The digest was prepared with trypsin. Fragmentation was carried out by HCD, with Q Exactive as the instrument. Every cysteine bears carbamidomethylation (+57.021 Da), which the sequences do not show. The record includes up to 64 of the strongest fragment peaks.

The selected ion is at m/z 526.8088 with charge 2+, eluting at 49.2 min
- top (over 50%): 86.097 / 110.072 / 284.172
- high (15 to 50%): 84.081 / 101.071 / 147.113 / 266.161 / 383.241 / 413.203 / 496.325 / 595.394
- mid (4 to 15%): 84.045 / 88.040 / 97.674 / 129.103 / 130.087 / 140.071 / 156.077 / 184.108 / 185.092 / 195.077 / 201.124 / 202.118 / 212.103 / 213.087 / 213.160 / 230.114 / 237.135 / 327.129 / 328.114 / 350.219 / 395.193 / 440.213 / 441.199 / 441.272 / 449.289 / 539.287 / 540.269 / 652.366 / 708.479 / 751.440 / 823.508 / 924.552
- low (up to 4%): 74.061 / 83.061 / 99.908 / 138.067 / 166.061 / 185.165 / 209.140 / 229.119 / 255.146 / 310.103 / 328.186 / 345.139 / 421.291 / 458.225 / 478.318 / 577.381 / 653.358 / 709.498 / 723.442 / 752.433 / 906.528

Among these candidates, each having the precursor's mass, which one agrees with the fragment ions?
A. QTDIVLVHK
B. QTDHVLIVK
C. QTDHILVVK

Answer: A (QTDIVLVHK).

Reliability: 99%
Ion assignments: 147.113 [y1 +K], 284.172 [y2 +H], 383.241 [y3 +V], 496.325 [y4 +L], 595.394 [y5 +V], 708.479 [y6 +I], 823.508 [y7 +D], 924.552 [y8 +T], 230.114 [b2 +QT], 345.139 [b3 +D], 458.225 [b4 +I], 129.103 [y1-H2O], 130.087 [y1-NH3], 266.161 [y2-H2O], 212.103 [b2-H2O], 213.087 [b2-NH3], 327.129 [b3-H2O], 328.114 [b3-NH3], 440.213 [b4-H2O], 441.199 [b4-NH3], 539.287 [b5-H2O], 540.269 [b5-NH3], 652.366 [b6-H2O], 751.440 [b7-H2O], 101.071 [a1], 202.118 [a2], 185.165 [internal IV-CO], 201.124 [internal DI-CO], 209.140 [internal VH-CO], 213.160 [internal IV], 229.119 [internal DI], 237.135 [internal VH], 328.186 [internal DIV], 350.219 [internal LVH], 441.272 [internal DIVL], 449.289 [internal VLVH], 74.061 [immonium T], 84.045 [immonium Q-NH3], 84.081 [immonium K-NH3], 86.097 [immonium L/I], 88.040 [immonium D], 110.072 [immonium H]